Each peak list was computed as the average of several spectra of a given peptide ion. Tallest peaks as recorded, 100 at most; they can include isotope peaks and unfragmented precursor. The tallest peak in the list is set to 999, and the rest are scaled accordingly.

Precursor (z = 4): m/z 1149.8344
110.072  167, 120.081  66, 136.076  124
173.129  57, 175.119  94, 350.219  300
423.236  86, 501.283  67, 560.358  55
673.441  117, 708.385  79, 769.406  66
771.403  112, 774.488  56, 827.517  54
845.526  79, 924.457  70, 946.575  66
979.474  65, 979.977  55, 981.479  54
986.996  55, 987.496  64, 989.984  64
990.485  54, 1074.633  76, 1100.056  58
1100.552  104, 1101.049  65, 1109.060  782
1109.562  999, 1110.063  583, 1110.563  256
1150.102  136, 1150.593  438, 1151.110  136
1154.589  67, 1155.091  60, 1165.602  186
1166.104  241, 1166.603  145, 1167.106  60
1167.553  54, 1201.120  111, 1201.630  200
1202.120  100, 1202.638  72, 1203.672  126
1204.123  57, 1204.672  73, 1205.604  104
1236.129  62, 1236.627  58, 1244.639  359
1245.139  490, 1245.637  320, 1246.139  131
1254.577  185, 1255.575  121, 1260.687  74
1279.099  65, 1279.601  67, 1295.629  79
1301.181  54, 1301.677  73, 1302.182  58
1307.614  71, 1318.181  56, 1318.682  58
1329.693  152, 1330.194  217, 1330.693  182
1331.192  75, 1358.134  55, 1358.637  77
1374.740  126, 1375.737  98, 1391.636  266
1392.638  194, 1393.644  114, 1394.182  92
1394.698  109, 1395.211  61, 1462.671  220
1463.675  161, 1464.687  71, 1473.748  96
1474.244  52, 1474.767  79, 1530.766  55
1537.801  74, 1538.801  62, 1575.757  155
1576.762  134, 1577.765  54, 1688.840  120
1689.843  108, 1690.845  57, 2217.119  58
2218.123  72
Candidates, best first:
* VLHPLLTATQEGNYNGTEGISALPFNGIILAHSNESEWVTFR - 99%
Formula: C207H315N55O64 | Calculated monoisotopic mass: 4595.3085 Da | Share of listed intensity explained: 80% | Order not fixed by the main ion series: V1-H3, P4-L5, N15-E18, P24-F25, N26-I28, N34-E35, S36-E37, W38-V39, T40-F41
Matched peaks: 110.072 immonium H; 120.081 immonium F; 136.076 immonium Y; 175.119 y1; 350.219 b3; 423.236 y3; 560.358 b5; 673.441 b6; 708.385 y5; 769.406 b14++; 774.488 b7; 827.517 b8-H2O; 845.526 b8; 924.457 y7; 946.575 b9; 986.996 y17++; 987.496 y17++ iso1; 1074.633 b10; 1100.056 y19-H2O++; 1100.552 y19-NH3++; 1101.049 y19-NH3++ iso1; 1109.060 y19++; 1109.562 y19++ iso1; 1110.063 y19++ iso2; 1110.563 y19++ iso3; 1165.602 y20++; 1166.104 y20++ iso1; 1166.603 y20++ iso2; 1167.106 y20++ iso3; 1167.553 y9; 1201.120 y21++; 1201.630 y21++ iso1; 1202.120 y21++ iso2; 1202.638 y21++ iso3; 1203.672 b11; 1204.672 b11 iso1; 1236.129 y22-NH3++; 1236.627 y22-NH3++ iso1; 1244.639 y22++; 1245.139 y22++ iso1; 1245.637 y22++ iso2; 1246.139 y22++ iso3; 1254.577 y10; 1255.575 y10 iso1; 1260.687 b12; 1301.181 y23++; 1301.677 y23++ iso1; 1302.182 y23++ iso2; 1329.693 y24++; 1330.194 y24++ iso1; 1330.693 y24++ iso2; 1331.192 y24++ iso3; 1374.740 b13; 1375.737 b13 iso1; 1391.636 y11; 1392.638 y11 iso1; 1393.644 y11 iso2; 1462.671 y12; 1463.675 y12 iso1; 1464.687 y12 iso2; 1537.801 b14; 1538.801 b14 iso1; 1575.757 y13; 1576.762 y13 iso1; 1577.765 y13 iso2; 1688.840 y14; 1689.843 y14 iso1; 1690.845 y14 iso2; 2217.119 y19; 2218.123 y19 iso1

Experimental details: The specimen is from Escherichia coli. Method used for fragmentation: HCD.